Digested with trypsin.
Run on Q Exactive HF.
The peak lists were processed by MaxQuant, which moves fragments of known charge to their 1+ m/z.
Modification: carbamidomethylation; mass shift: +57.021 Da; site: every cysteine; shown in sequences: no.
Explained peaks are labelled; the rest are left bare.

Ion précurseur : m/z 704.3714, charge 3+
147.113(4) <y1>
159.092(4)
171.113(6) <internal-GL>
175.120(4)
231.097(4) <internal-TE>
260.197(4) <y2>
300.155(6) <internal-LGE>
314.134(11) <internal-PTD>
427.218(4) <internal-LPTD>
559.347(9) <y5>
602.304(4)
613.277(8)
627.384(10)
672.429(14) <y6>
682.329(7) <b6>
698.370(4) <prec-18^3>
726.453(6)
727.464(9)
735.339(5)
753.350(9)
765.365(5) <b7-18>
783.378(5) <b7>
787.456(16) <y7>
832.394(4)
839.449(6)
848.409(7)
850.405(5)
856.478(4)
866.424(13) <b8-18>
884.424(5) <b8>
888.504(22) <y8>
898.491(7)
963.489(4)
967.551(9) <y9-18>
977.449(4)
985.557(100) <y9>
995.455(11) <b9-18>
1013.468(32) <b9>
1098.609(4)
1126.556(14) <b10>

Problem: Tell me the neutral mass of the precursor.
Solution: Multiplying (m/z − 1.00728) by 3 gives a neutral mass of 2110.092 Da.

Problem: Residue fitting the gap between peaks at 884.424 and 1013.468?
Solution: The gap equals 129.044 and corresponds to glutamate (E), which has a residue mass of 129.043.

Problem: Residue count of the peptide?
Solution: Residues: 19.

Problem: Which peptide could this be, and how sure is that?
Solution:
1. YPHNGLTTELPTDLGELLK 99%

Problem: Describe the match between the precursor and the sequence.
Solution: The error is -1.1 ppm, given a calculated m/z of 704.3722.

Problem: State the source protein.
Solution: Glycogen [starch] synthase isoform 2 (GSY2, P27472, Saccharomyces cerevisiae), residues 400 to 418.

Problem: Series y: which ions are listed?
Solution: y1, y2, y5, y6, y7, y8 and y9.